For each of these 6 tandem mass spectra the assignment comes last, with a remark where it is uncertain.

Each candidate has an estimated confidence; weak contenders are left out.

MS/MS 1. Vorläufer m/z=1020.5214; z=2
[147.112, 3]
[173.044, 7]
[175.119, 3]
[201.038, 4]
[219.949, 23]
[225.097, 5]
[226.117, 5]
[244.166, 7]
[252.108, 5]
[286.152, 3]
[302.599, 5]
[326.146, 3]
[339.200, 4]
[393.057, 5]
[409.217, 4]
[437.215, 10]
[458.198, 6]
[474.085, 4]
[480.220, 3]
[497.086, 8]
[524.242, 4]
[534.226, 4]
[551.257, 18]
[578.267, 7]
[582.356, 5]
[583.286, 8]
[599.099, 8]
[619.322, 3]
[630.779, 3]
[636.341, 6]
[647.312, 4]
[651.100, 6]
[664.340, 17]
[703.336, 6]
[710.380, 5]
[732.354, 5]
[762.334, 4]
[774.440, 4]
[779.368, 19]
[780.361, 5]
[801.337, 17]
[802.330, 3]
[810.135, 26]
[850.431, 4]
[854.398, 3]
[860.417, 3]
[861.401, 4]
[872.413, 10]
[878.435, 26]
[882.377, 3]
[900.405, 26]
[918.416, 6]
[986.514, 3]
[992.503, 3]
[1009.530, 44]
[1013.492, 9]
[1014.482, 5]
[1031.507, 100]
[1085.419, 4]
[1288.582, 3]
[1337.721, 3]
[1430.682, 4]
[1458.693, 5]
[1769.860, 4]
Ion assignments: no assignments
Top hit: unassigned
Observed mass: 2039.028 Da

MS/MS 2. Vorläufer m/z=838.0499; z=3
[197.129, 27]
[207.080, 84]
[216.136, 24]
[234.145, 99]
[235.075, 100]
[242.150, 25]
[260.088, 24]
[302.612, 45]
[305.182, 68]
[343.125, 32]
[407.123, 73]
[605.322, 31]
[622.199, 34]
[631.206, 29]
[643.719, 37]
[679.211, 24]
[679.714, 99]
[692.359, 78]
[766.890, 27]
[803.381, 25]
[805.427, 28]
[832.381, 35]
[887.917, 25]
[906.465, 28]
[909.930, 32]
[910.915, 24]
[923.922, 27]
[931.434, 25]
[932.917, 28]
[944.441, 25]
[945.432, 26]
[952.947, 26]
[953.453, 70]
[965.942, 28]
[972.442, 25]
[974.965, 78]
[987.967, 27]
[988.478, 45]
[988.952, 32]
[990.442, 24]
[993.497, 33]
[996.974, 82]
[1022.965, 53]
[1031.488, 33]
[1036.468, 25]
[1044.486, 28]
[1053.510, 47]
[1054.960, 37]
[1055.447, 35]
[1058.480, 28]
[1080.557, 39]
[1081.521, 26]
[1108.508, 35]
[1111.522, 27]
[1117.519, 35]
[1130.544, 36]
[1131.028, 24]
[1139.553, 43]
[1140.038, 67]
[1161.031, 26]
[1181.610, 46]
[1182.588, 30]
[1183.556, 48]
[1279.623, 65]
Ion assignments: no assignments
Top hit: unidentified
Observed mass: 2511.128 Da

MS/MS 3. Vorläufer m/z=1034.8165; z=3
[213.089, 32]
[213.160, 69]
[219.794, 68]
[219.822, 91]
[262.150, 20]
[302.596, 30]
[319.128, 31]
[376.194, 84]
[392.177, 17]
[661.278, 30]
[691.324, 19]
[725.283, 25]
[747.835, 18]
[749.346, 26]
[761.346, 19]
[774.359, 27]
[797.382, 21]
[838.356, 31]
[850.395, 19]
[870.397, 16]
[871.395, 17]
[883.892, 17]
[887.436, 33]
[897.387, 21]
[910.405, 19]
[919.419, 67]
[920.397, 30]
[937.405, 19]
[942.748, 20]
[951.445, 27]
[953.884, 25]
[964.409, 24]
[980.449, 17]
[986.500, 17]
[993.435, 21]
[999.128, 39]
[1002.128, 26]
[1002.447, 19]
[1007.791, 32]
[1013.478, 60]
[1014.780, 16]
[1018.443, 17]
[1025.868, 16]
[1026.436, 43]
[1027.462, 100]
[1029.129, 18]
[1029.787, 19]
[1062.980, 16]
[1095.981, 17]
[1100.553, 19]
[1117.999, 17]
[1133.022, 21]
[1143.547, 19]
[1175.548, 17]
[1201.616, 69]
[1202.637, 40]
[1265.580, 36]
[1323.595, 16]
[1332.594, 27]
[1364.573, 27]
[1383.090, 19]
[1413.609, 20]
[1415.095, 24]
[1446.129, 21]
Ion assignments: y2+ 262.150, y3+ 376.194, y6+ 725.283, y7+ 838.356, y8+ 951.445, b2+ 213.160, b16++ 919.419, b20++ 1133.022, y11-CH4SO+ 1201.616, b16-H2O++ 910.405, b18-NH3++ 1018.443, precursor-CH4SO+++ 1013.478, precursor-NH3+++ 1029.129
Top hit: VLYDAEISQIHQSVTDTNVILSM(ox)DNSR with a calcium ion in place of two protons (+37.947 Da); the site is not settled
Est. probability: 40%
Observed mass: 3101.428 Da

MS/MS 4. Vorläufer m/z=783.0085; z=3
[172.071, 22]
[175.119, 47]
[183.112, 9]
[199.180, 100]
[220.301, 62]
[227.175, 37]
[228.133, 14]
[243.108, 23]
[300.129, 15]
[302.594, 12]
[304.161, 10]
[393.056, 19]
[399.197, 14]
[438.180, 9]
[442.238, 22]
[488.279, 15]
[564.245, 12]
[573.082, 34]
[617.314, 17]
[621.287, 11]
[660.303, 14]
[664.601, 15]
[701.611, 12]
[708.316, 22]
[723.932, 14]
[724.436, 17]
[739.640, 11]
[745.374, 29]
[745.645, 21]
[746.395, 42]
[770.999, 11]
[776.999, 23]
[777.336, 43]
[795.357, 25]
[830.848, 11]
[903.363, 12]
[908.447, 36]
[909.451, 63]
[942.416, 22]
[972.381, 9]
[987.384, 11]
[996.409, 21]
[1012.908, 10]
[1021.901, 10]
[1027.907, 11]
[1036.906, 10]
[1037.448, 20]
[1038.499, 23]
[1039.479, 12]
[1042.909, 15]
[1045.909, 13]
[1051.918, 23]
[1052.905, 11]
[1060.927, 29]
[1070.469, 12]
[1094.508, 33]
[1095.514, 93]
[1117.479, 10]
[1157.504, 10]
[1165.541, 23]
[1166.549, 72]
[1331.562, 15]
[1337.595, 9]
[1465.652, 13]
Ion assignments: y1+ 175.119, y6+ 621.287, y7+ 708.316, y8+ 795.357, y9+ 942.416, y10+ 1070.469, y11+ 1157.504, y13+ 1331.562, y19++ 996.409, y19+++ 664.601, y20++ 1060.927, y21++ 1117.479, b2+ 227.175, b8+ 903.363, y19-H2O++ 987.384, y20-H2O++ 1051.918, a2+ 199.180, precursor-H2O+++ 776.999, precursor-NH3+++ 777.336
Top hit: LLEGEDAHLSSSQFSSGSQSSR + a calcium ion in place of two protons (+37.947 Da) (site open)
Est. probability: 90%
Species: Homo sapiens
Observed mass: 2346.004 Da

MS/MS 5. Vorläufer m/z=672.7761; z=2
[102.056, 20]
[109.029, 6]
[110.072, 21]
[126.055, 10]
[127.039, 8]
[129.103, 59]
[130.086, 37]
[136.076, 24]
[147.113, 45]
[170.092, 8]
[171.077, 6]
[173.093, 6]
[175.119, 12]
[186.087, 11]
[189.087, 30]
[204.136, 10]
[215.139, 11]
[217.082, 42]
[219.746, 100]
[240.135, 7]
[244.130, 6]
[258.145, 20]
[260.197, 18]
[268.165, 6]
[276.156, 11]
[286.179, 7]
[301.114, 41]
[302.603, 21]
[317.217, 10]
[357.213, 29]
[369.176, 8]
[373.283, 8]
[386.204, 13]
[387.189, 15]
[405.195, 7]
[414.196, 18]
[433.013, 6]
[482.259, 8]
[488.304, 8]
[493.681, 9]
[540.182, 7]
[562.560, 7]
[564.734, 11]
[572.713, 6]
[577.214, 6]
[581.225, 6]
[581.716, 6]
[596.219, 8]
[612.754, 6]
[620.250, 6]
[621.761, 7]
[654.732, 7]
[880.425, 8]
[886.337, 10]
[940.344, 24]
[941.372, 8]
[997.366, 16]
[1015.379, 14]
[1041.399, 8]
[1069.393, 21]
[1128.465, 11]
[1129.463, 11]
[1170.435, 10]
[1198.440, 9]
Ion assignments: y1+ 147.113, y2+ 276.156, y3+ 405.195, y7+ 886.337, y8+ 1015.379, y9+ 1128.465, y9++ 564.734, b2+ 217.082, b8+ 940.344, b9+ 1069.393, b10+ 1198.440, y1-H2O+ 129.103, y1-NH3+ 130.086, y2-H2O+ 258.145, y3-H2O+ 387.189, y8-H2O+ 997.366, y10-H2O++ 620.250, a2+ 189.087, a9+ 1041.399, a10+ 1170.435, imm. E 102.056, y9+ isotope 1129.463
Top hit: SELENETDEEK plus a sodium ion in place of a proton (+21.982 Da), site not determined
Est. probability: 90%
Species: Plasmodium falciparum
Observed mass: 1343.538 Da

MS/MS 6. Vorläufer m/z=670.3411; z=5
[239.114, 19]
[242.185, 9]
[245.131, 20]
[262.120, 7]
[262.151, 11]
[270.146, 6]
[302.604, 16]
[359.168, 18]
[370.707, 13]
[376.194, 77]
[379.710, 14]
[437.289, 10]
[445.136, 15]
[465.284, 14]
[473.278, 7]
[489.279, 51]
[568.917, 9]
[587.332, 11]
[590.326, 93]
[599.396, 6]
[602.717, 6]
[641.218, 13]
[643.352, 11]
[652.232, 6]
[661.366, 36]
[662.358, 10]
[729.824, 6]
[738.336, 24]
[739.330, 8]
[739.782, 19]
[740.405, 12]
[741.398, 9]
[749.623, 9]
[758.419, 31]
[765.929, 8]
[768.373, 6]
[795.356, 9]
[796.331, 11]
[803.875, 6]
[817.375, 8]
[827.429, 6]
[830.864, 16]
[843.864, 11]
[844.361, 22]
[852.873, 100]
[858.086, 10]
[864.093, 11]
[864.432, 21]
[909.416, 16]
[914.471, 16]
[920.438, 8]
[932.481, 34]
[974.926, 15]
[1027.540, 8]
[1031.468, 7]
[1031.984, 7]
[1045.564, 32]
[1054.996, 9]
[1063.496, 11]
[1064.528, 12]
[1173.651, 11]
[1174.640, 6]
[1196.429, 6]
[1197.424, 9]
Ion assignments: y2+ 262.151, y3+ 376.194, y4+ 489.279, y5+ 590.326, y6+ 661.366, y7+ 758.419, y7++ 379.710, y9+ 932.481, y10+ 1045.564, y11+ 1173.651, y11++ 587.332, y14++ 765.929, b4+ 465.284, b13++ 738.336, b14++ 795.356, b15++ 852.873, b16++ 909.416, b17++ 974.926, b18++ 1031.468, b20+++ 768.373, b23+++ 864.093, y3-NH3+ 359.168, y6-H2O+ 643.352, y7-H2O+ 740.405, y7-NH3+ 741.398, y7-H2O++ 370.707, y8-H2O+ 827.429, y9-H2O+ 914.471, y10-H2O+ 1027.540, b13-NH3++ 729.824, b15-H2O++ 843.864, b15-NH3++ 844.361, a4+ 437.289, int TH 239.114, int IK 242.185, int IM 245.131, int NF 262.120, int PAT 270.146, b23+++ isotope 864.432
Top hit: IITHPNFNGNTLDNDIMLIKLSSPATLNSR plus a calcium ion in place of two protons (+37.947 Da), site not determined
Est. probability: 90%
Species: Sus scrofa
Observed mass: 3346.669 Da

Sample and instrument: The biological source of the sample is Plasmodium falciparum 3D7. Experimental condition: material: parasite lysate (asexual erythrocytic stages); genotype: PfCullin-1 GFP knock-in; treatment: GFP-Trap immunoprecipitation; time: asynchronous culture; medium: RPMI 1640-albumax with human erythrocytes; extract: GFP-Trap eluate, in-gel tryptic digest. Protease: trypsin. Acquisition details: instrument Q Exactive HF, fragmentation HCD.